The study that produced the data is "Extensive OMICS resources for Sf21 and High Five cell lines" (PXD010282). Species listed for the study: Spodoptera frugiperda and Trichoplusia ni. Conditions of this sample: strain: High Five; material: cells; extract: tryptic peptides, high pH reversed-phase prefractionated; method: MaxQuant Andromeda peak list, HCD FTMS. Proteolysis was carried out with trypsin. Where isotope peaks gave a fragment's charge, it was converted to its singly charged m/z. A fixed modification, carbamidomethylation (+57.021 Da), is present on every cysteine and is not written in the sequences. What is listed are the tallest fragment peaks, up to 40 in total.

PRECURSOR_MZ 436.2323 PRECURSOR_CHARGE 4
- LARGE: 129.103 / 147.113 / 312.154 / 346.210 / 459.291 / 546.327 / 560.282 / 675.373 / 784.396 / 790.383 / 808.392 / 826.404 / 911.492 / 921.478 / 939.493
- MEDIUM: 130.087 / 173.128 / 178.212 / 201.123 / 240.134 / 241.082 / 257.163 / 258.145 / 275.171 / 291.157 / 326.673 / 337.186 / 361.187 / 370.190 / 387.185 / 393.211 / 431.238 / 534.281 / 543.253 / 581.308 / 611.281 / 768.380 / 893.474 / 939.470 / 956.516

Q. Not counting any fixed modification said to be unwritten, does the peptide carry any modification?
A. Negative.

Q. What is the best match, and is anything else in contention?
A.
1. KSEVHASSLQESLAQK (0.99)

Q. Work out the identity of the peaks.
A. y(1)-H2O (129.103); y(1)-NH3 (130.087); y(1) (147.113); int SL-CO (173.128); int SL (201.123); y(2)-H2O (257.163); y(2)-NH3 (258.145); y(2) (275.171); b(5)++ (291.157); b(6)++ (326.673); y(3) (346.210); b(7)-H2O++ (361.187); b(7)++ (370.190); y(7)-H2O++ (393.211); y(4) (459.291); b(10)++ (534.281); y(5) (546.327); b(5) (581.308); y(6) (675.373); b(8)-H2O (808.392); b(8) (826.404); a(9) (911.492); b(9)-H2O (921.478); b(9) (939.493)